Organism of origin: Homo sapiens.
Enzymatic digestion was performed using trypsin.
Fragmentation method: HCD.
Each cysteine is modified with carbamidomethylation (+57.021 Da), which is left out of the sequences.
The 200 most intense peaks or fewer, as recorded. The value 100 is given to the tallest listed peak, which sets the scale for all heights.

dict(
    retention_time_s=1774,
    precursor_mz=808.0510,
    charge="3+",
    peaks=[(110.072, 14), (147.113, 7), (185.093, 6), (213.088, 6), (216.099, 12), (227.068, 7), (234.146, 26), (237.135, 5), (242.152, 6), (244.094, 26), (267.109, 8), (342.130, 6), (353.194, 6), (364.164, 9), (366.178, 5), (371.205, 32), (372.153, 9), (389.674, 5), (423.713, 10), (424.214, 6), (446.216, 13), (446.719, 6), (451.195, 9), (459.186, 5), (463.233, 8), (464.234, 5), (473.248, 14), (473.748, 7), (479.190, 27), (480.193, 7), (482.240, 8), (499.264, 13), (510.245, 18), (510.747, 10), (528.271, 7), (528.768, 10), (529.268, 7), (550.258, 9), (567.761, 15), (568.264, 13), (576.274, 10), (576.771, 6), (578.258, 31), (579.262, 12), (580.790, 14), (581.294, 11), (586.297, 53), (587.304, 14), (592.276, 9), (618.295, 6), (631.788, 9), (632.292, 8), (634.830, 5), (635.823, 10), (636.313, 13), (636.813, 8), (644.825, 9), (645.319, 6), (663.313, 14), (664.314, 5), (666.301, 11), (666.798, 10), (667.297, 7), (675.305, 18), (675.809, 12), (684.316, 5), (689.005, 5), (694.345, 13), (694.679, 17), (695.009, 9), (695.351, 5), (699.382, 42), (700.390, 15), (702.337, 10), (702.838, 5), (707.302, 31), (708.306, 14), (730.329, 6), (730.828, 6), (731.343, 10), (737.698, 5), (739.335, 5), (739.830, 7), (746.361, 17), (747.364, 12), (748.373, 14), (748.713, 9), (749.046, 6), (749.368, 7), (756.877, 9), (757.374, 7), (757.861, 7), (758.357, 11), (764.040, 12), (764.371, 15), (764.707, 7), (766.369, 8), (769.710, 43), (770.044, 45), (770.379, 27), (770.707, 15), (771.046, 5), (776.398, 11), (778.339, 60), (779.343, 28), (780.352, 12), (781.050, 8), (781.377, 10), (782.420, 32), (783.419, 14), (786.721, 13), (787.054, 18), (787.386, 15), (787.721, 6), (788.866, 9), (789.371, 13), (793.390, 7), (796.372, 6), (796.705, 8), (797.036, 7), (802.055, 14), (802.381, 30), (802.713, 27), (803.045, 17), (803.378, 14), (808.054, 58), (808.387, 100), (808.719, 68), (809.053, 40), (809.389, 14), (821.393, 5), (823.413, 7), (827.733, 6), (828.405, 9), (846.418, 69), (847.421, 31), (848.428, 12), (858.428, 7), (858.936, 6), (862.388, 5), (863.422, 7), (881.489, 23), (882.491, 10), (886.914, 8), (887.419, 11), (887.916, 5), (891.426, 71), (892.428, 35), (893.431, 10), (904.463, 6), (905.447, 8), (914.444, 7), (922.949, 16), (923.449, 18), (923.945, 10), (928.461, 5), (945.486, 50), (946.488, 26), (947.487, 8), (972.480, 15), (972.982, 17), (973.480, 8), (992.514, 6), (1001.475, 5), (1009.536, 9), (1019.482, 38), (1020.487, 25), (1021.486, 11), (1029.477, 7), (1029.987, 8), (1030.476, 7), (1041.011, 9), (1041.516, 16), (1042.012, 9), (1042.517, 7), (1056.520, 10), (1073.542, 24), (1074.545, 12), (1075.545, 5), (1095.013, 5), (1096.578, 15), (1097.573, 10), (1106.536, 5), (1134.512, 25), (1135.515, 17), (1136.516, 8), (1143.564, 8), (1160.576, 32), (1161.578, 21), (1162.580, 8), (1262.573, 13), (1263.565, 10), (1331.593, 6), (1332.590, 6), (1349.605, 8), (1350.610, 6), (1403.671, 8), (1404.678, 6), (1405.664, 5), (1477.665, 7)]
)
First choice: DPEHVEALQDQSQVM(+15.99)LSQHSK
Estimated confidence: 0.99
PTMs: oxidation on M15; Share of listed intensity explained: 85%; Protein match: Photoreceptor-specific nuclear receptor (NR2E3, Q9Y5X4); Position in protein: 338-358; Taxon: Homo sapiens; Order not shown by the fragments: none
Peak labels: 147.113 [y(1) +K]; 234.146 [y(2) +S]; 371.205 [y(3) +H]; 499.264 [y(4) +Q]; 586.297 [y(5) +S]; 699.382 [y(6) +L]; 846.418 [y(7) +M(+15.99)]; 423.713 [y(7)²⁺]; 945.486 [y(8) +V]; 473.248 [y(8)²⁺]; 1073.542 [y(9) +Q]; 1160.576 [y(10) +S]; 580.790 [y(10)²⁺]; 644.825 [y(11)²⁺ +Q]; 1403.671 [y(12) +D]; 702.337 [y(12)²⁺]; 766.369 [y(13)²⁺ +Q]; 858.428 [y(15)²⁺ +AL]; 922.949 [y(16)²⁺ +E]; 972.480 [y(17)²⁺ +V]; 1041.011 [y(18)²⁺ +H]; 694.345 [y(18)³⁺]; 769.710 [y(20)³⁺ +PE]; 213.088 [b(2) +DP]; 342.130 [b(3) +E]; 479.190 [b(4) +H]; 578.258 [b(5) +V]; 707.302 [b(6) +E]; 778.339 [b(7) +A]; 389.674 [b(7)²⁺]; 891.426 [b(8) +L]; 446.216 [b(8)²⁺]; 1019.482 [b(9) +Q]; 510.245 [b(9)²⁺]; 1134.512 [b(10) +D]; 567.761 [b(10)²⁺]; 1262.573 [b(11) +Q]; 631.788 [b(11)²⁺]; 1349.605 [b(12) +S]; 675.305 [b(12)²⁺]; 1477.665 [b(13) +Q]; 739.335 [b(13)²⁺]; 788.866 [b(14)²⁺ +V]; 862.388 [b(15)²⁺ +M(+15.99)]; 1095.013 [b(19)²⁺]; 353.194 [y(3)-H2O]; 482.240 [y(4)-NH3]; 782.420 [y(7)-CH4SO]; 828.405 [y(7)-H2O]; 881.489 [y(8)-CH4SO]; 928.461 [y(8)-NH3]; 1056.520 [y(9)-NH3]; 528.271 [y(9)-H2O²⁺]; 528.768 [y(9)-NH3²⁺]; 1096.578 [y(10)-CH4SO]; 635.823 [y(11)-H2O²⁺]; 636.313 [y(11)-NH3²⁺]; 1001.475 [b(9)-H2O]; 1331.593 [b(12)-H2O]; 666.301 [b(12)-H2O²⁺]; 730.329 [b(13)-H2O²⁺]; 185.093 [a(2)]; 451.195 [a(4)]; 786.721 [p-CH4SO³⁺]; 802.055 [p-H2O³⁺]; 802.381 [p-NH3³⁺]; 808.054 [p³⁺]; 216.099 [QS internal]; 237.135 [HV internal]; 242.152 [LQ internal]; 244.094 [QD internal]; 267.109 [EH internal]; 364.164 [PEH internal]; 366.178 [EHV internal]; 372.153 [QDQ internal]; 459.186 [QDQS internal]; 463.233 [PEHV internal]; 592.276 [PEHVE internal]; 663.313 [PEHVEA internal]; 110.072 [imm(H)]; 424.214 [y(7)²⁺ iso1]; 446.719 [b(8)²⁺ iso1]; 473.748 [y(8)²⁺ iso1]; 480.193 [b(4) iso1]; 510.747 [b(9)²⁺ iso1]; 529.268 [y(9)-NH3²⁺ iso1]; 568.264 [b(10)²⁺ iso1]; 579.262 [b(5) iso1]; 581.294 [y(10)²⁺ iso1]; 587.304 [y(5) iso1]; 632.292 [b(11)²⁺ iso1]; 636.813 [y(11)-NH3²⁺ iso1]; 664.314 [PEHVEA internal iso1]; 666.798 [b(12)-H2O²⁺ iso1]; 667.297 [b(12)-H2O²⁺ iso2]; 675.809 [b(12)²⁺ iso1]; 694.679 [y(18)³⁺ iso1]; 695.009 [y(18)³⁺ iso2]; 700.390 [y(6) iso1]; 702.838 [y(12)²⁺ iso1]; 708.306 [b(6) iso1]; 730.828 [b(13)-H2O²⁺ iso1]; 739.830 [b(13)²⁺ iso1]; 770.044 [y(20)³⁺ iso1]; 770.379 [y(20)³⁺ iso2]; 770.707 [y(20)³⁺ iso3]; 779.343 [b(7) iso1]; 780.352 [b(7) iso2]; 783.419 [y(7)-CH4SO iso1]; 787.054 [p-CH4SO³⁺ iso1]; 787.386 [p-CH4SO³⁺ iso2]; 787.721 [p-CH4SO³⁺ iso3]; 789.371 [b(14)²⁺ iso1]; 802.713 [p-NH3³⁺ iso1]; 803.045 [p-NH3³⁺ iso2]; 803.378 [p-NH3³⁺ iso3]; 808.387 [p³⁺ iso1]; 808.719 [p³⁺ iso2]; 809.053 [p³⁺ iso3]; 847.421 [y(7) iso1]; 848.428 [y(7) iso2]; 858.936 [y(15)²⁺ iso1]; 882.491 [y(8)-CH4SO iso1]; 892.428 [b(8) iso1]; 893.431 [b(8) iso2]; 923.449 [y(16)²⁺ iso1]; 923.945 [y(16)²⁺ iso2]; 946.488 [y(8) iso1]; 947.487 [y(8) iso2]; 972.982 [y(17)²⁺ iso1]; 973.480 [y(17)²⁺ iso2]; 1020.487 [b(9) iso1]; 1021.486 [b(9) iso2]; 1041.516 [y(18)²⁺ iso1]; 1042.012 [y(18)²⁺ iso2]; 1042.517 [y(18)²⁺ iso3]; 1074.545 [y(9) iso1]; 1075.545 [y(9) iso2]; 1097.573 [y(10)-CH4SO iso1]; 1135.515 [b(10) iso1]; 1136.516 [b(10) iso2]; 1161.578 [y(10) iso1]; 1162.580 [y(10) iso2]; 1263.565 [b(11) iso1]; 1332.590 [b(12)-H2O iso1]; 1350.610 [b(12) iso1]; 1404.678 [y(12) iso1]